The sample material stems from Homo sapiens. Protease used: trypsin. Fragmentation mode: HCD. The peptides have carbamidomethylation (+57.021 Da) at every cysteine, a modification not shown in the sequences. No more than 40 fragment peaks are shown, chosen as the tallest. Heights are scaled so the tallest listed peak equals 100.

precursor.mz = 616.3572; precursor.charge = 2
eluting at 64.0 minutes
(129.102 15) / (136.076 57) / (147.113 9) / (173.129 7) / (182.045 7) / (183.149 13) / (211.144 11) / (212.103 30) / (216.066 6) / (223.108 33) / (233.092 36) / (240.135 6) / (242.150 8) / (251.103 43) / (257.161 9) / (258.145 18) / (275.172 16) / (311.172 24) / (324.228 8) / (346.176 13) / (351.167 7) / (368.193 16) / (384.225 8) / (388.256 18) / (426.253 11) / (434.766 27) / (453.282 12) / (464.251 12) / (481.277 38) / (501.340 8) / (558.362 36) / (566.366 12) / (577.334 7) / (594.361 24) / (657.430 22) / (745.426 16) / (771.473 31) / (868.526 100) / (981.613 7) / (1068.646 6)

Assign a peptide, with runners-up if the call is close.
YSLPNVGLIQK
Match confidence: 99%

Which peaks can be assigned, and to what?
[(129.102, "y1-H2O"), (136.076, "Imm-Y"), (147.113, "y1"), (183.149, "int(LP-CO)"), (211.144, "int(LP)"), (212.103, "int(PN)"), (223.108, "a2"), (233.092, "b2-H2O"), (242.150, "int(IQ)"), (251.103, "b2"), (257.161, "y2-H2O"), (258.145, "y2-NH3"), (275.172, "y2"), (311.172, "int(PNV)"), (346.176, "b3-H2O"), (368.193, "int(PNVG)"), (384.225, "int(NVGL)"), (388.256, "y3"), (426.253, "y8-NH3++"), (434.766, "y8++"), (481.277, "int(PNVGL)"), (501.340, "y4"), (558.362, "y5"), (594.361, "int(PNVGLI)"), (657.430, "y6"), (771.473, "y7"), (868.526, "y8"), (981.613, "y9"), (1068.646, "y10")]

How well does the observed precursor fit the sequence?
Error +2.1 ppm vs. calculated m/z 616.3559.

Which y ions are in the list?
y1, y2, y3, y4, y5, y6, y7, y8, y9 and y10.

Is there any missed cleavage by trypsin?
None present.